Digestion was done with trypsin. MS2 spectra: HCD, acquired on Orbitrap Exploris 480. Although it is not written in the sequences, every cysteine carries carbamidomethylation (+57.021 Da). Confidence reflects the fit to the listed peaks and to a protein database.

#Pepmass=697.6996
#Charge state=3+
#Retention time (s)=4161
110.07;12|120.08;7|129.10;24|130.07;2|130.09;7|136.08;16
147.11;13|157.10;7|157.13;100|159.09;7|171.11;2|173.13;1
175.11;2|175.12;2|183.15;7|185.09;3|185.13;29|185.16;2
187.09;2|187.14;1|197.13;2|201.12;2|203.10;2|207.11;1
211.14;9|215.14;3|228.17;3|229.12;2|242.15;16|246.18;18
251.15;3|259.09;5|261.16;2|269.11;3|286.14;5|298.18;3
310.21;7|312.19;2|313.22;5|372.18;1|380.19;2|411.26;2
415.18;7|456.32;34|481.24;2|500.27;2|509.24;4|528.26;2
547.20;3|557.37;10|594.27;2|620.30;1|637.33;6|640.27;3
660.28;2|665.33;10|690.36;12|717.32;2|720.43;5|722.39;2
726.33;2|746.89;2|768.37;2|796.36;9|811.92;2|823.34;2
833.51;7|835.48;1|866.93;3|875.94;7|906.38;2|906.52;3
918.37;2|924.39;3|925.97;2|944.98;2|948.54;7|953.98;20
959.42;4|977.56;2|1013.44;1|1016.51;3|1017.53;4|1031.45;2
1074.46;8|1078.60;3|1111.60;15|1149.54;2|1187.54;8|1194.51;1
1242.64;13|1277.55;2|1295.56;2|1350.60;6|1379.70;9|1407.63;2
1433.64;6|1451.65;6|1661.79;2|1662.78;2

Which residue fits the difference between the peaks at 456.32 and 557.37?
A gap of 101.05 fits threonine (T), residue mass 101.05.

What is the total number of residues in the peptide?
Peptide length = 18 residues.

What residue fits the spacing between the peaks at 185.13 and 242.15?
The separation is 57.02, consistent with glycine (G) at residue mass 57.02.

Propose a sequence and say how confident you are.
ALGVEELHMYDLYTPIVK
Match confidence: firm

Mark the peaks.
157.13 [a2] | 456.32 [y4] | 185.13 [b2] | 129.10 [y1-H2O] | 953.98 [y16++] | 246.18 [y2] | 136.08 [imm Y] | 242.15 [b3] | 1111.60 [y9] | 1242.64 [y10] | 147.11 [y1] | 110.07 [imm H] | 690.36 [y11++] | 557.37 [y5] | 1379.70 [y11] | 211.14 [int. PI] | 157.10 [int. GV] | 183.15 [int. PI-CO] | 833.51 [y7] | 948.54 [y8] | 130.09 [y1-NH3] | 310.21 [int. PIV] | 415.18 [int. GVEE] | 875.94 [y14++] | 720.43 [y6] | 286.14 [int. GVE] | 259.09 [int. EE] | 509.24 [int. EELH] | 269.11 [int. HM] | 228.17 [y2-H2O] | 547.20 [int. HMYD] | 251.15 [int. LH] | 229.12 [int. VE] | 171.11 [int. LG] | 746.89 [y12++] | 201.12 [int. VE-CO] | 312.19 [int. TPI] | 380.19 [int. ELH] | 411.26 [int. TPIV] | 944.98 [y16-H2O++] | 372.18 [int. EEL]